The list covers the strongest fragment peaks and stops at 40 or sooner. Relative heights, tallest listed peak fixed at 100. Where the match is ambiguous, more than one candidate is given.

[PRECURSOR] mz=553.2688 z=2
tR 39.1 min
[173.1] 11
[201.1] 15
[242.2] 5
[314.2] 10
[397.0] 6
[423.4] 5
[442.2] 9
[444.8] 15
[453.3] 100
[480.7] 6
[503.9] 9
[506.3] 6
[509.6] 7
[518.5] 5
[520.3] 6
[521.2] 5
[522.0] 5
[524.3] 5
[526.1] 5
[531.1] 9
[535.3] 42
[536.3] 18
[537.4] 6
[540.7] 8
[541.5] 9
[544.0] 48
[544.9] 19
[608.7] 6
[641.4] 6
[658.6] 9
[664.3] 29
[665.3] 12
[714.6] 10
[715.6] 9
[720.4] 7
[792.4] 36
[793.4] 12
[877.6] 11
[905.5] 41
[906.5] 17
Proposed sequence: SILQENMDR
Conf.: high, 99%
Not ruled out: none
Precursor mass error: -0.3 ppm
Matched intensity: 68%
Measured neutral mass: 1104.523 Da
Stretches of unproven order: S1-I2, N6-R9
Fragment annotation: {"a2": 173.1, "b2": 201.1, "b3": 314.2, "y6++": 397.0, "b4": 442.2, "y7++": 453.3, "y4": 535.3, "y4 13C": 536.3, "prec-H2O++": 544.0, "y5": 664.3, "y5 13C": 665.3, "y6": 792.4, "y6 13C": 793.4, "y7": 905.5, "y7 13C": 906.5}

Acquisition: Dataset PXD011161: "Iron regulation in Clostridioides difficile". Organism(s): Clostridioides difficile 050-P50-2011. Sample details: material: cells (cytoplasmic proteome); genotype: wild type; treatment: low iron; dose: 0.2 µM iron; time: exponential growth phase; medium: Clostridium difficile minimal medium (CDMM). The peptides result from digestion with trypsin. Fragment spectra were generated by CID and measured on LTQ Orbitrap Elite. Fragment tolerance: 0.5 m/z.